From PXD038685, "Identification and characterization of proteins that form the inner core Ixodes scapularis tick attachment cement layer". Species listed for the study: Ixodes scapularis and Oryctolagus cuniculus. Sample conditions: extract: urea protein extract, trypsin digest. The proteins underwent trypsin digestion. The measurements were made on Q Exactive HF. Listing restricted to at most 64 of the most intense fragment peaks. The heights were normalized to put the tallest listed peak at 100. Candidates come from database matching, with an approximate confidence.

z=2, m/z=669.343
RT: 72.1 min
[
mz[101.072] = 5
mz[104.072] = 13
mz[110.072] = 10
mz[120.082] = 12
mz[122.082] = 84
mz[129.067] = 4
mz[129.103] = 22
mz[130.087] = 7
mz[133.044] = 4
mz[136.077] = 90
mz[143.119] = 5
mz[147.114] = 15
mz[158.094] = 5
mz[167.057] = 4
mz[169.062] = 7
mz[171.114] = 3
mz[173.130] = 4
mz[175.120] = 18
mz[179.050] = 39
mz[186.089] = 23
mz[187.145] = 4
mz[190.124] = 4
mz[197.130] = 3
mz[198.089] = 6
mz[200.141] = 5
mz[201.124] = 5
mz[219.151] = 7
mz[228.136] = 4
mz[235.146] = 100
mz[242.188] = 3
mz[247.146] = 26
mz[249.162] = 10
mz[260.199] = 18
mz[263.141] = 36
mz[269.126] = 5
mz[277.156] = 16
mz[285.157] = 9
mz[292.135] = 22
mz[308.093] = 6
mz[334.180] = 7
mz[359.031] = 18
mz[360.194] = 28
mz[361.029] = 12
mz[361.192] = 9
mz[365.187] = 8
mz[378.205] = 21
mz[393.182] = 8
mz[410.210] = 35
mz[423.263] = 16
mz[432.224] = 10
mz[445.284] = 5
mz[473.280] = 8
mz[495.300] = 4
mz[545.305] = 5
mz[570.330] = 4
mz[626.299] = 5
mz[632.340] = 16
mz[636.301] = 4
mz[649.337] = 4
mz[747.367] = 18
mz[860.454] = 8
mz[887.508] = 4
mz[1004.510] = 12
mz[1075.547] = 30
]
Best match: YVAGSIDSLAADR [very strong, 99%]
Modified residues: none
Monoisotopic mass: 1336.6623 Da
Backbone bonds with an ion: 8 of 12
Protein match: Fructose-bisphosphate aldolase (IscW_ISCW011371, B7Q5H9)
Species: Ixodes scapularis
Measured neutral mass: 1336.671 Da
Peak labels:
175.120 → y1
432.224 → y4
545.305 → y5
632.340 → y6
747.367 → y7
860.454 → y8
1004.510 → y10
1075.547 → y11
263.141 → b2
334.180 → b3
158.094 → y1-NH3
365.187 → y7-H2O^2
235.146 → a2
228.136 → internal VAG
136.077 → imm. Y